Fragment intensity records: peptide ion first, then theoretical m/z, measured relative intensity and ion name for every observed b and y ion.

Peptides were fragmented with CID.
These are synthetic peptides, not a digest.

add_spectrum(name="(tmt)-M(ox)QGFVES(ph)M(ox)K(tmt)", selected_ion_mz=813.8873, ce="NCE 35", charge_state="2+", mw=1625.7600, mz=[376.276, 377.206, 410.180, 459.714, 505.264, 523.311, 561.759, 562.286, 625.788, 690.310, 709.354, 918.421, 937.465, 1065.489, 1104.463, 1122.510, 1250.569, 1251.499], I=[999, 370, 10, 350, 140, 519, 30, 70, 330, 360, 360, 110, 390, 90, 30, 100, 30, 20], ann=["y1", "b1", "y4++", "y5++", "b2", "y2", "y7++", "b3", "y8++", "y3", "b4", "y5", "b6", "y6", "b7", "y7", "y8", "b8"])

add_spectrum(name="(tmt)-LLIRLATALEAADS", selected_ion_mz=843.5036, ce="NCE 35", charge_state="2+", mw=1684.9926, mz=[343.254, 363.151, 456.338, 492.194, 505.850, 541.368, 569.422, 597.910, 605.278, 615.838, 662.432, 676.315, 697.950, 725.523, 733.469, 777.362, 790.982, 909.645, 1010.692, 1081.729, 1117.585, 1194.814, 1230.669, 1323.856, 1343.753, 1394.893, 1465.930], I=[60, 10, 70, 20, 30, 100, 40, 200, 20, 10, 440, 20, 370, 60, 270, 40, 999, 60, 40, 80, 30, 90, 30, 70, 60, 30, 10], ann=["b1", "y4", "b2", "y5", "b7++", "b8++", "b3", "b9++", "y6", "y12++", "b10++", "y7", "b11++", "b4", "b12++", "y8", "b13++", "b6", "b7", "b8", "y11", "b9", "y12", "b10", "y13", "b11", "b12"])

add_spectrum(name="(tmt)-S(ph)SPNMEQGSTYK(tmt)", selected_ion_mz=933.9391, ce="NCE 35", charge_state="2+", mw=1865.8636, mz=[376.276, 397.169, 456.753, 484.201, 539.339, 581.253, 640.387, 692.342, 695.296, 727.419, 735.858, 784.440, 826.337, 912.499, 955.379, 1041.541, 1083.438, 1140.459, 1172.582, 1227.491, 1286.625, 1383.678, 1470.710, 1491.602], I=[535, 357, 36, 143, 357, 107, 357, 107, 178, 321, 71, 713, 285, 785, 285, 357, 321, 107, 214, 36, 178, 999, 892, 36], ann=["y1", "b1", "y6++", "b2", "y2", "b3", "y3", "y10++", "b4", "y4", "y11++", "y5", "b5", "y6", "b6", "y7", "b7", "b8", "y8", "b9", "y9", "y10", "y11", "b11"])

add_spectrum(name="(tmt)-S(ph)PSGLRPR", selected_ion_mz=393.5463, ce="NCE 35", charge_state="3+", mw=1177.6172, mz=[175.119, 214.640, 271.182, 272.172, 299.693, 343.209, 397.169, 428.273, 454.234, 502.760, 541.357, 581.253, 598.378, 638.275, 685.410], I=[100, 10, 70, 120, 999, 100, 50, 20, 80, 40, 50, 90, 40, 20, 40], ann=["y1", "y3++", "y4++", "y2", "y5++", "y6++", "b1", "y3", "b6++", "b7++", "y4", "b3", "y5", "b4", "y6"])

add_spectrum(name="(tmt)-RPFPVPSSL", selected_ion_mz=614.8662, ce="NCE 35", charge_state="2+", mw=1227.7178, mz=[219.134, 306.166, 364.226, 386.271, 403.219, 413.760, 462.287, 483.324, 502.287, 505.803, 549.319, 599.340, 630.393, 727.445, 826.514, 843.461, 1010.598], I=[50, 30, 110, 110, 559, 220, 110, 50, 40, 170, 330, 70, 60, 30, 999, 50, 30], ann=["y2", "y3", "b4++", "b1", "y4", "b5++", "b6++", "b2", "y5", "b7++", "b8++", "y6", "b3", "b4", "b5", "y8", "b7"])

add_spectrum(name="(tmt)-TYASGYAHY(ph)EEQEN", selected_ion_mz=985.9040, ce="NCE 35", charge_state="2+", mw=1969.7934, mz=[331.218, 494.281, 540.769, 565.318, 631.722, 648.247, 652.350, 662.284, 709.372, 726.805, 739.267, 791.327, 855.356, 872.435, 891.277, 919.877, 943.472, 1028.336, 1080.531, 1099.373, 1262.436, 1319.458, 1323.561, 1406.490, 1452.603, 1477.527, 1581.646, 1640.590], I=[10, 20, 60, 50, 20, 20, 40, 70, 30, 170, 30, 280, 549, 130, 30, 999, 170, 50, 140, 30, 10, 20, 120, 20, 80, 20, 80, 20], ann=["b1", "b2", "b8++", "b3", "y9++", "y5", "b4", "b9++", "b5", "b10++", "y12++", "b11++", "b12++", "b6", "y6", "b13++", "b7", "y7", "b8", "y8", "y9", "y10", "b9", "y11", "b10", "y12", "b11", "y13"])

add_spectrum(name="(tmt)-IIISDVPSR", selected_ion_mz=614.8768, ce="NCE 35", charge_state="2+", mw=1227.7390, mz=[343.254, 359.204, 456.338, 458.272, 569.422, 573.299, 656.454, 660.331, 771.481, 773.415, 870.550, 886.499, 1054.635], I=[70, 30, 60, 999, 40, 10, 20, 20, 869, 50, 80, 100, 20], ann=["b1", "y3", "b2", "y4", "b3", "y5", "b4", "y6", "b5", "y7", "b6", "y8", "b8"])

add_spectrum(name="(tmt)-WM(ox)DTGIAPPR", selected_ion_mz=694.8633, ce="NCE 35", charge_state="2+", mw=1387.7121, mz=[369.224, 416.250, 440.262, 563.285, 610.367, 678.312, 711.415, 779.360, 826.442, 836.381, 949.465, 973.477, 1020.502, 1214.608], I=[110, 80, 50, 20, 60, 410, 999, 10, 50, 20, 60, 50, 190, 10], ann=["y3", "b1", "y4", "b2", "y6", "b3", "y7", "b4", "y8", "b5", "b6", "y9", "b7", "b9"])

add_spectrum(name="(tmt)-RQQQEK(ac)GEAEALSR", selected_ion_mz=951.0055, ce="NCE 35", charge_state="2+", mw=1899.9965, mz=[375.235, 386.271, 388.201, 446.272, 514.330, 563.812, 575.315, 628.333, 630.315, 642.388, 646.352, 663.852, 694.344, 728.373, 758.374, 763.892, 770.447, 775.394, 820.434, 832.416, 863.950, 899.490, 1002.521, 1069.595, 1126.617, 1131.564, 1255.659, 1259.623, 1326.696, 1387.681, 1455.739, 1515.740, 1526.776, 1639.860, 1726.892], I=[60, 160, 20, 719, 60, 70, 80, 400, 100, 150, 859, 170, 10, 929, 40, 979, 220, 80, 509, 240, 490, 759, 999, 150, 190, 130, 839, 350, 130, 80, 719, 240, 100, 90, 240], ann=["y3", "b1", "y7++", "y4", "b2", "b7++", "y5", "b8++", "y11++", "b3", "y6", "b9++", "y12++", "b10++", "y13++", "b11++", "b4", "y7", "b12++", "y8", "b13++", "b5", "y9", "b6", "b7", "y10", "b8", "y11", "b9", "y12", "b10", "y13", "b11", "b12", "b13"])

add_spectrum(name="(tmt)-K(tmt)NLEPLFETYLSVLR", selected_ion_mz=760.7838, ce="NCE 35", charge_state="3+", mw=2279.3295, mz=[294.197, 351.239, 387.271, 407.781, 472.302, 474.303, 520.829, 564.308, 577.371, 587.428, 650.905, 669.377, 701.471, 715.426, 733.898, 750.451, 765.950, 790.440, 814.555, 847.462, 851.499, 904.024, 943.598, 947.540, 980.541, 997.074, 1053.616, 1127.609, 1153.734, 1240.694, 1300.803, 1337.746, 1466.789, 1579.873, 1693.957], I=[50, 170, 20, 270, 999, 130, 470, 50, 609, 200, 360, 130, 90, 539, 20, 140, 140, 10, 70, 160, 380, 180, 519, 100, 320, 10, 90, 400, 50, 70, 10, 659, 50, 10, 10], ann=["y5++", "b2++", "y3", "b3++", "b4++", "y4", "b5++", "y9++", "b6++", "b1", "b7++", "y11++", "b2", "b8++", "y12++", "y6", "b9++", "y13++", "b3", "y14++", "y7", "b11++", "b4", "b12++", "y8", "b13++", "b14++", "y9", "b6", "y10", "b7", "y11", "y12", "y13", "b10"])

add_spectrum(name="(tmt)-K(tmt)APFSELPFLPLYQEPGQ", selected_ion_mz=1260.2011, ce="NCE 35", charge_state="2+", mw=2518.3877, mz=[430.193, 558.252, 587.428, 658.465, 721.315, 738.437, 794.979, 843.505, 900.047, 902.586, 931.452, 981.579, 989.618, 1044.536, 1045.608, 1110.130, 1118.661, 1187.167, 1231.745, 1288.657, 1328.798, 1401.741, 1475.866, 1588.950, 1799.087, 1861.937, 1932.974, 1962.151], I=[10, 20, 150, 130, 30, 320, 280, 60, 90, 60, 350, 50, 110, 70, 140, 779, 360, 10, 539, 180, 20, 30, 340, 999, 100, 20, 10, 80], ann=["y4", "y5", "b1", "b2", "y6", "b9++", "b10++", "b11++", "b12++", "b4", "y8", "b13++", "b5", "y9", "b14++", "b15++", "b6", "b17++", "b7", "y11", "b8", "y12", "b9", "b10", "b12", "y16", "y17", "b13"])

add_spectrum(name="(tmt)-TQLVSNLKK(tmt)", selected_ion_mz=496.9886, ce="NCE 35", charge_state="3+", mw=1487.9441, mz=[252.689, 309.231, 331.218, 366.252, 376.276, 409.768, 459.276, 504.371, 515.845, 557.345, 572.361, 579.874, 617.455, 671.429, 731.498, 758.461, 818.530, 872.504, 985.588], I=[100, 150, 30, 70, 999, 200, 210, 519, 20, 60, 410, 30, 180, 310, 50, 120, 100, 230, 90], ann=["y2++", "y3++", "b1", "y4++", "y1", "y5++", "b2", "y2", "y7++", "b8++", "b3", "y8++", "y3", "b4", "y4", "b5", "y5", "b6", "b7"])